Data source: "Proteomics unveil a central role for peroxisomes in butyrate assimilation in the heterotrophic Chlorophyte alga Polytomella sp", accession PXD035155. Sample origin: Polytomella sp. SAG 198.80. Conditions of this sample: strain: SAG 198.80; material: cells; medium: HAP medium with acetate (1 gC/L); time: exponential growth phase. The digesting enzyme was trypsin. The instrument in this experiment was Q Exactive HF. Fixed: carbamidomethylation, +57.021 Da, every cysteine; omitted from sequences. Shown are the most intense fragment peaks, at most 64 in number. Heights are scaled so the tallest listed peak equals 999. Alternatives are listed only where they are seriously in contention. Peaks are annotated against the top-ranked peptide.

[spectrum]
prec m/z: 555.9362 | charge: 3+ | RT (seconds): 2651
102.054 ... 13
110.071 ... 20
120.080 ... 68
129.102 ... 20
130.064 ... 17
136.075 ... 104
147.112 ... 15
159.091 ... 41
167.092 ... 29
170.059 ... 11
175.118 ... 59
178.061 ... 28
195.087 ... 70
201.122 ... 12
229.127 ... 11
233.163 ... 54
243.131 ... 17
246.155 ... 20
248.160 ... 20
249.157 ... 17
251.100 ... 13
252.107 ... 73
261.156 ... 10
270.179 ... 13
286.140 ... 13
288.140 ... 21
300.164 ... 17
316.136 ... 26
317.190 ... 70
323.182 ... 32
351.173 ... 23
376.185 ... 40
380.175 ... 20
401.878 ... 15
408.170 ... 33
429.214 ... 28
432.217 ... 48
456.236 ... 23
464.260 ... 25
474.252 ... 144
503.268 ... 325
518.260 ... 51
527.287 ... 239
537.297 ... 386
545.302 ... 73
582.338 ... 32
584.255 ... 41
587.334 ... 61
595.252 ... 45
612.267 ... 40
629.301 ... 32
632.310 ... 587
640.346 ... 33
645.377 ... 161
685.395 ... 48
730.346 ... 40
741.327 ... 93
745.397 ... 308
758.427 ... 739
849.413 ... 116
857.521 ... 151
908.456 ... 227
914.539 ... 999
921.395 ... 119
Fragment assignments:
175.118,y1+ +R
246.155,y2+ +A
317.190,y3+ +A
503.268,y4+ +W
632.310,y5+ +E
745.397,y6+ +L
908.456,y7+ +Y
629.301,b5+
921.395,b7+ +EY
229.127,y2-NH3+
300.164,y3-NH3+
612.267,b5-NH3+
429.214,int LEW
102.054,imm(E)
136.075,imm(Y)
159.091,imm(W)
Leading candidate: KADWQEYLEWAAR
Match confidence: 0.99
Other candidates: -
Modified residues: none
Calculated monoisotopic mass: 1664.7947 Da
Error: -4.8 ppm
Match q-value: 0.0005
Measured neutral mass: 1664.787 Da